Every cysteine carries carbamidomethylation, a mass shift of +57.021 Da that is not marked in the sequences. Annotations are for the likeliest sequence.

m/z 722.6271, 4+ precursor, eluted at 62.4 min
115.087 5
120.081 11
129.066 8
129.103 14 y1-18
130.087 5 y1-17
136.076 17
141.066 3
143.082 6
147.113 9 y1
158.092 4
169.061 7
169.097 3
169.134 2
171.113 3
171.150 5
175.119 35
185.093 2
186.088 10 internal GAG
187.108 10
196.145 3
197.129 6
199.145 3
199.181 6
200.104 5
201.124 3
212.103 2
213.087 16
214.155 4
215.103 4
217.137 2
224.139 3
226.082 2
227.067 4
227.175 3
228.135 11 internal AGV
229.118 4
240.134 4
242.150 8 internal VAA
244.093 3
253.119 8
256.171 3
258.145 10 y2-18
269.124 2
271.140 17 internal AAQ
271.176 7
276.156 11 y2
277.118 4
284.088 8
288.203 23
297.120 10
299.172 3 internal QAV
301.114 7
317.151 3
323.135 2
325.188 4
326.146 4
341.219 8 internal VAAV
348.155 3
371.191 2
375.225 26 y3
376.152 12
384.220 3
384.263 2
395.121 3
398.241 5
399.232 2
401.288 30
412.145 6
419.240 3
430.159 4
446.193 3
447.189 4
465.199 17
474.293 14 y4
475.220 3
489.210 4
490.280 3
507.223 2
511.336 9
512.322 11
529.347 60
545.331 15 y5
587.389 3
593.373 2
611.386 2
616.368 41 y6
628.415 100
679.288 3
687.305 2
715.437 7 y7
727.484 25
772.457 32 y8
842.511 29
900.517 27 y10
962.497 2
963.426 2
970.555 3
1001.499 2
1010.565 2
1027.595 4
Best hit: (+43.01)-MVLEVCQAVSQRAAQLCGAGVAAVVEK (confidence 0.90)
Modifications: carbamylation on the N-terminus | Calculated monoisotopic mass: 2886.4514 Da | Explained intensity: 29% | Cleavages seen: 9 of 26 | Protein match: Hexokinase-3 (HK3, P52790) | Species: Homo sapiens | Observed mass: 2886.479 Da | Order not shown by the fragments: M1-C17, G18-A19

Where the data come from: Sample origin: Homo sapiens. MS2 fragmentation method: HCD.